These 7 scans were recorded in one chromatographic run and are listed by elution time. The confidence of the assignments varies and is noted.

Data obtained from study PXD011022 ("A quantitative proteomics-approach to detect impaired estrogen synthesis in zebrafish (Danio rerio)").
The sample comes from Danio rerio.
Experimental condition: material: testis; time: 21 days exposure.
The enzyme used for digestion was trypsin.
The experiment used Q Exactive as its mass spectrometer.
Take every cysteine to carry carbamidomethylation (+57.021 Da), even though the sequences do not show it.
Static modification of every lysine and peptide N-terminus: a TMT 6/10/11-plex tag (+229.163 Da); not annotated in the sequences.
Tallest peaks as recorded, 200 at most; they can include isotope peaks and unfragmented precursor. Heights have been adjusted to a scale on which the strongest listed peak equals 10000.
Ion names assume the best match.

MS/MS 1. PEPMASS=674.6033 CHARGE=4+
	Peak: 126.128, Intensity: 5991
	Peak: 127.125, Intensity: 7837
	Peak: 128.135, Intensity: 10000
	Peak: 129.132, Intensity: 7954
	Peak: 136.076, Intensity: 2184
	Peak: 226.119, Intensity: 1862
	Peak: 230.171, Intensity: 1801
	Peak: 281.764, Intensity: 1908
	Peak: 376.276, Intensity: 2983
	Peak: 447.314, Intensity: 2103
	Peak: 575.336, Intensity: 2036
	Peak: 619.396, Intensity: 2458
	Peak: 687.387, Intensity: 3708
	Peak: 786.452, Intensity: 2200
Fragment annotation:
  376.276 y1 +K
  447.314 y2 +A
  619.396 y4 +TA
  687.387 b5
  786.452 b6 +V
  226.119 internal PAG
  136.076 Imm-Y
  230.171 intact tag
  126.128 reporter ion
  127.125 reporter ion
  128.135 reporter ion
  129.132 reporter ion
Proposed sequence: EAGISVPAGMVASTPDEAYTAAK as its M+1 isotope
Posterior probability: 60%

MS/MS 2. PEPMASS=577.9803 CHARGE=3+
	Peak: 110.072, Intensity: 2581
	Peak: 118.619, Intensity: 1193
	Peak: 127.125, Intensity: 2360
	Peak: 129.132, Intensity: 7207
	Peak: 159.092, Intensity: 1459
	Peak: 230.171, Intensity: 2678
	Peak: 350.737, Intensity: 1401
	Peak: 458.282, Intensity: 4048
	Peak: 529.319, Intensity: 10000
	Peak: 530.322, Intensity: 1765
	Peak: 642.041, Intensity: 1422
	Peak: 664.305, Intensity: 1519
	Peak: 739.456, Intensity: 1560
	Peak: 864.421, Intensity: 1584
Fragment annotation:
  664.305 y5
  864.421 y7 +SI
  458.282 b2 +VE
  529.319 b3 +A
  739.456 b5 +PL
  230.171 intact tag
  127.125 reporter ion
  129.132 reporter ion
  530.322 b3 M+1
Proposed sequence: VEAPLQSIMEQTR as its M+1 isotope
Posterior probability: 90%
Bond coverage: 5 of 12

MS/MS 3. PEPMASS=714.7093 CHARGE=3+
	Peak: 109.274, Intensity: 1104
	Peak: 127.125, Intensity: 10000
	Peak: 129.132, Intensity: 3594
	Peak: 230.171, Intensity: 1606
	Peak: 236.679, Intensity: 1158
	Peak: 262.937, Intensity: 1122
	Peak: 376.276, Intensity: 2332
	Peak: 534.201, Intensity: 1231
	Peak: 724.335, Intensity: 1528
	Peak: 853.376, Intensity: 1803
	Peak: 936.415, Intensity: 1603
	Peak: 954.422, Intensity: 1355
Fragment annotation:
  376.276 y1 +K
  724.335 b4
  853.376 b5 +E
  954.422 b6 +T
  936.415 b6-18
  230.171 intact tag
  127.125 reporter ion
  129.132 reporter ion
Proposed sequence: N(+0.98)SYEETLDQLETLK
Posterior probability: 85%
Bond coverage: 4 of 13

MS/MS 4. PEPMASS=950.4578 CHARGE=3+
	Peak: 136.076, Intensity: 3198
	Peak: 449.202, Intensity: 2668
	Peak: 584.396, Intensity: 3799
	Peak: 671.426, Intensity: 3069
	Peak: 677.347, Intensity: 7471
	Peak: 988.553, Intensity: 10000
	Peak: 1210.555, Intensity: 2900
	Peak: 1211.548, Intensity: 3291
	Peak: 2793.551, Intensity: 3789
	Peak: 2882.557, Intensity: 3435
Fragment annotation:
  1210.555 y10
  584.396 b3 +ILQ
  671.426 b4 +S
  988.553 b7 +STE
  449.202 internal IGYD
  136.076 Imm-Y
Proposed sequence: ILQSSTEIGYDAMNGEYVNMVER as its M+1 isotope
Posterior probability: 60%

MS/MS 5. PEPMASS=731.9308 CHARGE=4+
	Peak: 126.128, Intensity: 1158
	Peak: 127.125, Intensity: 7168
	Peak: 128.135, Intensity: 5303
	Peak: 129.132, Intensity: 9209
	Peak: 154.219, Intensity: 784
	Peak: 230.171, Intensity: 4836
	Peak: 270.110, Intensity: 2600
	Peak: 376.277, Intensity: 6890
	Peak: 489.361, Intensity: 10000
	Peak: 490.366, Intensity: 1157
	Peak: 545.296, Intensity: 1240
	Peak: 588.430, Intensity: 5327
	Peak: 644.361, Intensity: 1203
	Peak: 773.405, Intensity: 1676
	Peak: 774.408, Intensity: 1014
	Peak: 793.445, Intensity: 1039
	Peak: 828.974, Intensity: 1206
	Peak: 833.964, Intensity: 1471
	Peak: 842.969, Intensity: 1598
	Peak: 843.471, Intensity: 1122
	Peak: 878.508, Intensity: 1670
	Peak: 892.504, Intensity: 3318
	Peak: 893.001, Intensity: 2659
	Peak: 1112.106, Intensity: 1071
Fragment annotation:
  376.277 y1 +K
  489.361 y2 +L
  588.430 y3 +V
  545.296 b2 +WE
  644.361 b3 +V
  773.405 b4 +E
  842.969 b10(2+)
  892.504 b11(2+) +V
  1112.106 b16(2+)
  833.964 b10-18(2+)
  270.110 internal PGD
  230.171 intact tag
  126.128 reporter ion
  127.125 reporter ion
  128.135 reporter ion
  129.132 reporter ion
  490.366 y2 M+1
  774.408 b4 M+1
  843.471 b10(2+) M+1
  893.001 b11(2+) M+1
Proposed sequence: WEVEPLKENTVPGDLGLVLK as its M+1 isotope
Posterior probability: 90%
Bond coverage: 9 of 19

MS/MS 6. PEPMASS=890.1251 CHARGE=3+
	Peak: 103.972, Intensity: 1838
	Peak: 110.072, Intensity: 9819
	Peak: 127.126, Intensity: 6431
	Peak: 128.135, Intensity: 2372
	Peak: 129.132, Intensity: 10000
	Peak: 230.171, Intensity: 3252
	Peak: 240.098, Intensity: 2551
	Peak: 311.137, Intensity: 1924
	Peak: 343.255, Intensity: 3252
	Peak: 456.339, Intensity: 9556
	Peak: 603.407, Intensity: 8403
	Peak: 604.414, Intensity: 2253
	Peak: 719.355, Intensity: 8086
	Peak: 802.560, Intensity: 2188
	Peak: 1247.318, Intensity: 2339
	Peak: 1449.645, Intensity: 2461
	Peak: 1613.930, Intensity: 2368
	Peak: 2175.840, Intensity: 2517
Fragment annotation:
  719.355 y6
  1449.645 y12
  343.255 b1 +L
  456.339 b2 +I
  603.407 b3 +F
  110.072 Imm-H
  230.171 intact tag
  127.126 reporter ion
  128.135 reporter ion
  129.132 reporter ion
  604.414 b3 M+1
Proposed sequence: LIFPYLELDLHSYDLGMENR as its M+1 isotope
Posterior probability: 90%
Bond coverage: 5 of 19

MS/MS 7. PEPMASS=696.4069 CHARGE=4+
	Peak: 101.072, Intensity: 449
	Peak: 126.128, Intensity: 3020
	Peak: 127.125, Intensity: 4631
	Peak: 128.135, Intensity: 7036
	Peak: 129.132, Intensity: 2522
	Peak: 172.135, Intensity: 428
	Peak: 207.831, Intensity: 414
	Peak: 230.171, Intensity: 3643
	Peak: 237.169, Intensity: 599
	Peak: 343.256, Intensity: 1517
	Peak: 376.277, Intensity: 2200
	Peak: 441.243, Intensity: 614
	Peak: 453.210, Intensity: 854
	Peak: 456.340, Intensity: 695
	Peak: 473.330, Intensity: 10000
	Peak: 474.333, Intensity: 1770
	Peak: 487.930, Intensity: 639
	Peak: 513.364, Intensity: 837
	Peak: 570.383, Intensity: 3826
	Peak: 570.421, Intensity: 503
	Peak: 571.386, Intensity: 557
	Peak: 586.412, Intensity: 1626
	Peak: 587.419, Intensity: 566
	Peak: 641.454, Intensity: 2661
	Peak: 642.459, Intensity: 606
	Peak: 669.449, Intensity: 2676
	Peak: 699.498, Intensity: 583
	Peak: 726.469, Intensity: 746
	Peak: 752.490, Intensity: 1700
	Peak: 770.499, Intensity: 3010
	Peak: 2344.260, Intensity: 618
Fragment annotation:
  376.277 y1 +K
  473.330 y2 +P
  237.169 y2(2+)
  586.412 y3 +L
  343.256 b1 +I
  456.340 b2 +I
  230.171 intact tag
  126.128 reporter ion
  127.125 reporter ion
  128.135 reporter ion
  129.132 reporter ion
  474.333 y2 M+1
  587.419 y3 M+1
Proposed sequence: IIRGDKPADYGPVEEPLPK as its M+1 isotope
Posterior probability: 90%
Bond coverage: 5 of 18